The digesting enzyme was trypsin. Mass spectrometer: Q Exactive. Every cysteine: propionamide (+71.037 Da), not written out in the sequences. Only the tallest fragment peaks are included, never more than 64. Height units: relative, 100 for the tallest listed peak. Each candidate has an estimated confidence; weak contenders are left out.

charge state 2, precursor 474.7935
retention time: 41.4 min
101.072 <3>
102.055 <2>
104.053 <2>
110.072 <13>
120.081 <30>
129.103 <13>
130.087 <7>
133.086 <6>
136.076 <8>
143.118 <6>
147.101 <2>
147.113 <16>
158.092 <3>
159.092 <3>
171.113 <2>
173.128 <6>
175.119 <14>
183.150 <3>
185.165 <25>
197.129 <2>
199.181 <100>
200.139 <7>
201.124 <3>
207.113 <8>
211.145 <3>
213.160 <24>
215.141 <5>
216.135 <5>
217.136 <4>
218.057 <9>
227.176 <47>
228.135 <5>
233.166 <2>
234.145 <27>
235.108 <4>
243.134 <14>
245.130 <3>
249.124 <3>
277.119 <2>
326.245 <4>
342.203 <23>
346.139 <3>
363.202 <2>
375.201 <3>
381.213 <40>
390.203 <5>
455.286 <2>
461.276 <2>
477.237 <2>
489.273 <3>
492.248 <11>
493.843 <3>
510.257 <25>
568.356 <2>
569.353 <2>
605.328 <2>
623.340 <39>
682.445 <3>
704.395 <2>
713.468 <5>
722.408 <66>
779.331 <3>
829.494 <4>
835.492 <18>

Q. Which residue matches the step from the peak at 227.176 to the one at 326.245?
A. With a residue mass of 99.068, valine (V) matches the gap of 99.069.

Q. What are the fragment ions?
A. 147.11 = y1 +K | 234.15 = y2 +S | 381.21 = y3 +F | 510.26 = y4 +E | 623.34 = y5 +L | 722.41 = y6 +V | 835.49 = y7 +L | 227.18 = b2 +LL | 326.25 = b3 +V | 129.10 = y1-H2O | 130.09 = y1-NH3 | 216.14 = y2-H2O | 363.20 = y3-H2O | 492.25 = y4-H2O | 605.33 = y5-H2O | 704.40 = y6-H2O | 199.18 = a2 | 185.17 = int. LV-CO | 207.11 = int. FS-CO | 213.16 = int. LV | 215.14 = int. LE-CO | 235.11 = int. FS | 243.13 = int. LE | 249.12 = int. EF-CO | 277.12 = int. EF | 342.20 = int. VLE | 390.20 = int. LEF | 455.29 = int. LVLE | 477.24 = int. LEFS | 489.27 = int. VLEF | 102.06 = immonium E | 120.08 = immonium F

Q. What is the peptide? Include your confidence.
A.
- LLVLEFSK, secure

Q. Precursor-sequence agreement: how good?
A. The theoretical value, m/z 474.7919, yields a relative error of +3.5 ppm.

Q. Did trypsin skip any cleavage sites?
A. The peptide contains none.